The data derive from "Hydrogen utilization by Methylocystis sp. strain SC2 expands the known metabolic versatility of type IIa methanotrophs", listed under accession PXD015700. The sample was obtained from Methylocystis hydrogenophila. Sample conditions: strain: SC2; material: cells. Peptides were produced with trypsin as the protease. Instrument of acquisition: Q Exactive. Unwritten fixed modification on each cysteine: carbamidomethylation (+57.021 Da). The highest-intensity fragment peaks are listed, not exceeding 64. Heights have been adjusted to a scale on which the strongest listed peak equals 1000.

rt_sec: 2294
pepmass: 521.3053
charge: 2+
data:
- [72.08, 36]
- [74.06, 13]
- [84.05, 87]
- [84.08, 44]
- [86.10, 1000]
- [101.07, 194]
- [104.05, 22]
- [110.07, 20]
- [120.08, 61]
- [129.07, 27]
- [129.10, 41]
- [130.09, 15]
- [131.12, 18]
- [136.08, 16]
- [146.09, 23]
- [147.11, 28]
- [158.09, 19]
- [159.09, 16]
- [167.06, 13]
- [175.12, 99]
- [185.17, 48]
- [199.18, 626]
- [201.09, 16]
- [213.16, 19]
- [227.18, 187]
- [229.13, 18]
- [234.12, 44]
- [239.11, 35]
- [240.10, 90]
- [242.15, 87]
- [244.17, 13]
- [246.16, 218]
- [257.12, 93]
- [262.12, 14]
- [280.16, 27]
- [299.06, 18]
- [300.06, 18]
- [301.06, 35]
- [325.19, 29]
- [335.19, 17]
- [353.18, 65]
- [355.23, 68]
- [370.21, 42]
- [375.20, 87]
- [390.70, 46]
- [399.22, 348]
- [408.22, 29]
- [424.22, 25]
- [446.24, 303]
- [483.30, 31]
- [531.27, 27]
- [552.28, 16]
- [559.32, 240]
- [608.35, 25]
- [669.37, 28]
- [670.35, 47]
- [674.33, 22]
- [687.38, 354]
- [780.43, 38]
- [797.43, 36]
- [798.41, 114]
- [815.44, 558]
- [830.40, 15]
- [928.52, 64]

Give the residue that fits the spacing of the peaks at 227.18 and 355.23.
Measured gap 128.05 versus residue mass 128.06: a match to glutamine (Q).

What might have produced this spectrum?
IIQQIAEAR
Estimated confidence: 0.99

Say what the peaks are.
84.05 imm. E-H2O
86.10 imm. L/I
101.07 imm. Q
158.09 y1-NH3
175.12 y1
199.18 a2
201.09 internal-AE
227.18 b2
229.13 y2-NH3
242.15 internal-IQ
246.16 y2
257.12 internal-QQ
280.16 y5^2
335.19 y6-H2O^2
355.23 b3
370.21 internal-IQQ
375.20 y3
399.22 y7-H2O^2
408.22 y7^2
446.24 y4
483.30 b4
559.32 y5
669.37 y6-H2O
670.35 y6-NH3
687.38 y6
797.43 y7-H2O
798.41 y7-NH3
815.44 y7
928.52 y8

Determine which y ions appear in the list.
y1, y2, y3, y4, y5, y6, y7 and y8.

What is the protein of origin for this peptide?
Transcription elongation factor GreA (greA, A0A9W6GT95, Methylocystis echinoides), residues 24 to 32 (shared; other genes: 1).

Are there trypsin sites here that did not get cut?
It has none.

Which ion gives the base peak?
At m/z 86.10: imm. L/I, corresponding to the immonium ion of leucine or isoleucine.